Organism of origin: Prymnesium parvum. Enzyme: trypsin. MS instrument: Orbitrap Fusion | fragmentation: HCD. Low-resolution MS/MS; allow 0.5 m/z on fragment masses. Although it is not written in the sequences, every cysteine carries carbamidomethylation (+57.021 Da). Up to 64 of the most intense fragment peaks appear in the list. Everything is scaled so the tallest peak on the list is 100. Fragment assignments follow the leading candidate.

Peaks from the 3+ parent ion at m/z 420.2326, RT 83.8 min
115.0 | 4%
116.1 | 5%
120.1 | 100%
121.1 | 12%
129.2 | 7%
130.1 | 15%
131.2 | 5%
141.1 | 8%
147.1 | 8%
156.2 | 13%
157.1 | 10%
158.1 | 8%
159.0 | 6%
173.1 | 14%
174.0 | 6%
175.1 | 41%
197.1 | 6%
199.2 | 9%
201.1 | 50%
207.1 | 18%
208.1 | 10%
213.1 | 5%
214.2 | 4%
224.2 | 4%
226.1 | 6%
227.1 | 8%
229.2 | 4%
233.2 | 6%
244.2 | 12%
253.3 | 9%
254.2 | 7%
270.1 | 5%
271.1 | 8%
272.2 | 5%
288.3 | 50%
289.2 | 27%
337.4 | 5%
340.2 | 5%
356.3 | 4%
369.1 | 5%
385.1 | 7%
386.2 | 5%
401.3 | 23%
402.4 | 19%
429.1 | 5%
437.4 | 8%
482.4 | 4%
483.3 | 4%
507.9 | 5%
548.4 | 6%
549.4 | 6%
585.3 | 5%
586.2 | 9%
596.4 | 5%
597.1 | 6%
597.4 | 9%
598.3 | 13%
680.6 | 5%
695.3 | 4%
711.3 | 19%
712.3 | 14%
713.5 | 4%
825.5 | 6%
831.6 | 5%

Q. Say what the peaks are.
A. 175.1 y1; 288.3 y2; 401.3 y3; 548.4 y4; 229.2 b2; 482.4 b4; 597.4 b5; 711.3 b6; 356.3 b6 2+; 201.1 a2; 120.1 imm F

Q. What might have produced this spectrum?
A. DIRPDNFLLR
Estimated confidence: firm
Close rivals: none found

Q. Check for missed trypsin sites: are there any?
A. The peptide contains none.

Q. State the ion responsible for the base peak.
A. m/z 120.1 is assigned as imm F, that is, the immonium ion of phenylalanine.

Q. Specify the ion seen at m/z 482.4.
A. At m/z 482.4: b4, corresponding to the first 4 residues (DIRP), charge 1+.